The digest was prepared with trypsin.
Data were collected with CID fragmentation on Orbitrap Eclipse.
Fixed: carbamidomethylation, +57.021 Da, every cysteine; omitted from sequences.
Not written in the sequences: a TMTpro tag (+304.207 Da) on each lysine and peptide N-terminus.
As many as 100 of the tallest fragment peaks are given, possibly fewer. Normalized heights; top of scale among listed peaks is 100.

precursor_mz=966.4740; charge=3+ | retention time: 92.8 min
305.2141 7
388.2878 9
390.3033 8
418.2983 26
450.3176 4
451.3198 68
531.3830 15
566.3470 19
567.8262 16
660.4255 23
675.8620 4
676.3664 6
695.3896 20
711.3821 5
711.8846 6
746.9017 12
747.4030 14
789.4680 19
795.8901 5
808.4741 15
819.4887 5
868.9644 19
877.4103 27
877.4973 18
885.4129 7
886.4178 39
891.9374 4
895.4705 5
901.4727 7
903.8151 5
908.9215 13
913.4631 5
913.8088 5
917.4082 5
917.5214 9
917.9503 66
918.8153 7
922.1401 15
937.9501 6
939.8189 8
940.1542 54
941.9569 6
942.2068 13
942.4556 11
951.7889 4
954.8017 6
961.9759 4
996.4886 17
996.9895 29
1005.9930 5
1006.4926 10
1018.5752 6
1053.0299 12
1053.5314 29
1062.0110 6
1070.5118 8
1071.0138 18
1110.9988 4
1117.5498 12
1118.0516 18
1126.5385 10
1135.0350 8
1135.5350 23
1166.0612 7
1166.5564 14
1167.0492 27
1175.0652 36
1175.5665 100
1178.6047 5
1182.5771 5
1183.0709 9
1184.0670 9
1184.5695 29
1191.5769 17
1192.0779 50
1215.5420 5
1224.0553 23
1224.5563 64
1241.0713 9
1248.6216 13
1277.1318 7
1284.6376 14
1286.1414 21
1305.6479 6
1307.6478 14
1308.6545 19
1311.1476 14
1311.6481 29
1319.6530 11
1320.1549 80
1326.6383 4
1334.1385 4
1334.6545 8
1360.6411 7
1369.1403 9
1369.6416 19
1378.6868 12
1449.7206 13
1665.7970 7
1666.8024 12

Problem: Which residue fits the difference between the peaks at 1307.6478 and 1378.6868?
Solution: The difference is 71.0390, which corresponds to alanine (A), residue mass 71.0371.

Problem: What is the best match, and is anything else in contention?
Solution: LLEEQTCEAASETRS(ph)IEDK, 98%

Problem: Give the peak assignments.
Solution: 305.2141 (cleaved tag) | 390.3033 (a1) | 418.2983 (b1) | 451.3198 (y1) | 531.3830 (b2) | 566.3470 (y2) | 567.8262 (y7-98(2+)) | 660.4255 (b3) | 675.8620 (y9-98(2+)) | 676.3664 (y9-98(2+) isotope) | 695.3896 (y3) | 711.3821 (y10-98(2+)) | 711.8846 (y10-98(2+) isotope) | 746.9017 (y11-98(2+)) | 747.4030 (y11-98(2+) isotope) | 789.4680 (b4) | 795.8901 (y11(2+)) | 808.4741 (y4) | 877.4973 (y5-98) | 917.5214 (b5) | 941.9569 (y14-98(2+)) | 942.4556 (y14-98(2+) isotope) | 961.9759 (b14(2+)) | 996.4886 (b15-98(2+)) | 996.9895 (b15-98(2+) isotope) | 1005.9930 (y15-98(2+)) | 1006.4926 (y15-98(2+) isotope) | 1018.5752 (b6) | 1053.0299 (b16-98(2+)) | 1053.5314 (b16-98(2+) isotope) | 1070.5118 (y16-98(2+)) | 1071.0138 (y16-98(2+) isotope) | 1117.5498 (b17-98(2+)) | 1118.0516 (b17-98(2+) isotope) | 1135.0350 (y17-98(2+)) | 1175.0652 (b18-98(2+)) | 1175.5665 (b18-98(2+) isotope) | 1178.6047 (b7) | 1191.5769 (y18-98(2+)) | 1215.5420 (b18-17(2+)) | 1224.0553 (b18(2+)) | 1224.5563 (b18(2+) isotope) | 1307.6478 (b8) | 1308.6545 (b8 isotope) | 1378.6868 (b9) | 1449.7206 (b10) | 1665.7970 (b12) | 1666.8024 (b12 isotope)

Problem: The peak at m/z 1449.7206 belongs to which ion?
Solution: That peak, m/z 1449.7206, is b10: the first 10 residues (LLEEQTCEAA), charge 1+.